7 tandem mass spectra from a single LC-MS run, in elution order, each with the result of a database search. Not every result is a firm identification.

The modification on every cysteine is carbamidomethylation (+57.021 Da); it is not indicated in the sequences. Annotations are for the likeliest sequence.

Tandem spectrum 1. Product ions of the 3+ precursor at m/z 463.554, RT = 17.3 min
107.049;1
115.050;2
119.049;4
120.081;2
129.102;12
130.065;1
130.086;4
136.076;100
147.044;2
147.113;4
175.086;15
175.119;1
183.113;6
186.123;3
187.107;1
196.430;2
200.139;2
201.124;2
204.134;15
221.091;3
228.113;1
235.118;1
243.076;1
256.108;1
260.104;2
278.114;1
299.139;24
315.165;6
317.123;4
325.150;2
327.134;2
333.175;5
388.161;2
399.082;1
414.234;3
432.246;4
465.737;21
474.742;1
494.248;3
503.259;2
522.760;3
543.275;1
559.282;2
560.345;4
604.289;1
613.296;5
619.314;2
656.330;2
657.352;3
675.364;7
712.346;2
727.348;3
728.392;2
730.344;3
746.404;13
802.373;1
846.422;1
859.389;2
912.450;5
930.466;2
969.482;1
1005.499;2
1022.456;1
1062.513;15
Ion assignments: none made
Sequences that fit: no confident match

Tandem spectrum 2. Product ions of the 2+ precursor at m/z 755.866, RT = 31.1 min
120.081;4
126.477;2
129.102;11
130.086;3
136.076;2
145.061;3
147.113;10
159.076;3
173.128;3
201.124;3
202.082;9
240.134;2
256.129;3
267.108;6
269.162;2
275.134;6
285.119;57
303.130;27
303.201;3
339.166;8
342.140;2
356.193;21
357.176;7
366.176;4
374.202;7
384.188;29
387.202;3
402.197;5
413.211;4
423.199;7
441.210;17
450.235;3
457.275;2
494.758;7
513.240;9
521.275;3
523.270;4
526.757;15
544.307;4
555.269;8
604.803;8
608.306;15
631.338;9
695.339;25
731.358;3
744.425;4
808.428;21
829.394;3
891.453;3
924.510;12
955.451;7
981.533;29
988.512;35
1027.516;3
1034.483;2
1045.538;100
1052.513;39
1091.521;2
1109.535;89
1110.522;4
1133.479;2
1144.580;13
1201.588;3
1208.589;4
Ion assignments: none made
Sequences that fit: no confident match

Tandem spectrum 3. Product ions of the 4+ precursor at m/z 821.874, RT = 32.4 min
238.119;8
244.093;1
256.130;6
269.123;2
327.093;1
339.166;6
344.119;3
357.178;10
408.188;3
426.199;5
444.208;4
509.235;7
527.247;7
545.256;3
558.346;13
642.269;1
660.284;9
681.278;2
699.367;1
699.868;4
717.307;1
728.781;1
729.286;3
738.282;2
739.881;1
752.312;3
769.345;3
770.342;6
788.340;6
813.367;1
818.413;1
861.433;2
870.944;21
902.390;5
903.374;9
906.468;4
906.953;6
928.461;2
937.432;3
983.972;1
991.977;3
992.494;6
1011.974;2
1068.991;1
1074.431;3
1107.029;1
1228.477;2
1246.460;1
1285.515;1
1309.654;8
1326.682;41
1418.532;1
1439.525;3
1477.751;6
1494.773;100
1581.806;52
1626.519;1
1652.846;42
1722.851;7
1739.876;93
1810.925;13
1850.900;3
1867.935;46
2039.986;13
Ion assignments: none made
Sequences that fit: not identified

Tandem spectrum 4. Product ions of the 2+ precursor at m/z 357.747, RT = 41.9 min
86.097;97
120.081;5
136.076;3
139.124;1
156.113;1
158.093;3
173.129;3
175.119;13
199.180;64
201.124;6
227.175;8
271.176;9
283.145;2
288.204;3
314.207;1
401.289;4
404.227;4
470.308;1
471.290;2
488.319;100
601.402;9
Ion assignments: none made
Sequences that fit: unassigned

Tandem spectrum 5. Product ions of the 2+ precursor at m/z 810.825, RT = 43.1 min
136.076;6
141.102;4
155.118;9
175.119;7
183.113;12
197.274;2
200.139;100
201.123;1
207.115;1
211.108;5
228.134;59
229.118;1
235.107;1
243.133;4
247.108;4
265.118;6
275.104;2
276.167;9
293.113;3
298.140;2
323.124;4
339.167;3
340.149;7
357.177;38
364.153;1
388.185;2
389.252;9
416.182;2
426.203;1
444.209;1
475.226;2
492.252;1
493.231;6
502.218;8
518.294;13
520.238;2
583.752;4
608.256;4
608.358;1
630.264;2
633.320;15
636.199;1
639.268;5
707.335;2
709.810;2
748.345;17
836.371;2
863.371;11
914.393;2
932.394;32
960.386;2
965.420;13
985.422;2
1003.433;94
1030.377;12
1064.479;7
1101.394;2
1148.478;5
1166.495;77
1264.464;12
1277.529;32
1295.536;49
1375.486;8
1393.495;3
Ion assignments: none made
Sequences that fit: unidentified

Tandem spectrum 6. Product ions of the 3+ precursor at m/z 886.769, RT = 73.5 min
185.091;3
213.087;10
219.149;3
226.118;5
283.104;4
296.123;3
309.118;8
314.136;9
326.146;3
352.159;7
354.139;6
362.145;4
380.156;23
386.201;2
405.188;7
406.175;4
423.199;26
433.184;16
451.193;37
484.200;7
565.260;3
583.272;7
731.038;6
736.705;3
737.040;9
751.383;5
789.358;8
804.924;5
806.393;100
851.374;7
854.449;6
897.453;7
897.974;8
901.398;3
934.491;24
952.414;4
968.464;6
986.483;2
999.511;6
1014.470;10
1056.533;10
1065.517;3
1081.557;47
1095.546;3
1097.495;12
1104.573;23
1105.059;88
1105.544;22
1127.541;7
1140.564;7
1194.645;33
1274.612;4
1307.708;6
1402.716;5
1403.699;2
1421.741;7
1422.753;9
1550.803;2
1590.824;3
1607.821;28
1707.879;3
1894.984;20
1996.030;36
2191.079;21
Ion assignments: none made
Sequences that fit: unassigned

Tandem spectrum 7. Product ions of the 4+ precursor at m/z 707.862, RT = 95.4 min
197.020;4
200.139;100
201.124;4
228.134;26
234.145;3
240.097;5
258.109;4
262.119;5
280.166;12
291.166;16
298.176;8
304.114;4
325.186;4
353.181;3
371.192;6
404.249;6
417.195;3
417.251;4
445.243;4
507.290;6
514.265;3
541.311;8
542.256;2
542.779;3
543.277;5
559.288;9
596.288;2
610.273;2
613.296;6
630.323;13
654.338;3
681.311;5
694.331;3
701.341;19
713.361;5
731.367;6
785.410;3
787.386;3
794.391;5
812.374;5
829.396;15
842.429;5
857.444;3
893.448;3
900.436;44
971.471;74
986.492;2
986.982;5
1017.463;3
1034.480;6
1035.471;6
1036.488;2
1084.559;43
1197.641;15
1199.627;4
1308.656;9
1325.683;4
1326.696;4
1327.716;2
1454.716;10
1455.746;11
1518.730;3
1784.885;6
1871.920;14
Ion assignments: none made
Sequences that fit: no peptide assigned

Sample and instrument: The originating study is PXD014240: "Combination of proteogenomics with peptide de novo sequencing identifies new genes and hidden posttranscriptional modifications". The sample was sourced from Sordaria macrospora. Sample details: strain: R19027 (wild type); genotype: wild type; genome: PRJNA391581; material: mycelium; time: 7 days; medium: BMM liquid medium; method: trypsin digestion, pH 8. The proteins were cleaved with trypsin.